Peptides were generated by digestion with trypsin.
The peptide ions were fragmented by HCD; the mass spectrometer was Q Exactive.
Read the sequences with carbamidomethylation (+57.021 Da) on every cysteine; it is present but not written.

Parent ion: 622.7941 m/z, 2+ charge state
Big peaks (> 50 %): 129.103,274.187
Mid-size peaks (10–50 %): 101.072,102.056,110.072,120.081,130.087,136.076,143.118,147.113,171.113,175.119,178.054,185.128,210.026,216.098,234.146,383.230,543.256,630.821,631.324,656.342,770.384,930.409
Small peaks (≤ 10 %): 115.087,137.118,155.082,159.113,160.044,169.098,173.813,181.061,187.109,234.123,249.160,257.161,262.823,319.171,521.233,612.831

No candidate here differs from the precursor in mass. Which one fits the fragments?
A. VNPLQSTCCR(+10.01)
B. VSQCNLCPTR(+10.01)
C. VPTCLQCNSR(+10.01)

Choice B, VSQCNLCPTR(+10.01).

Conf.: 0.99
Peak identities: [(101.072, "immonium Q"), (159.113, "a2"), (169.098, "b2-18"), (185.128, "y1"), (187.109, "b2"), (383.230, "y3"), (521.233, "y8-17^2"), (543.256, "y4"), (656.342, "y5"), (770.384, "y6"), (930.409, "y7")]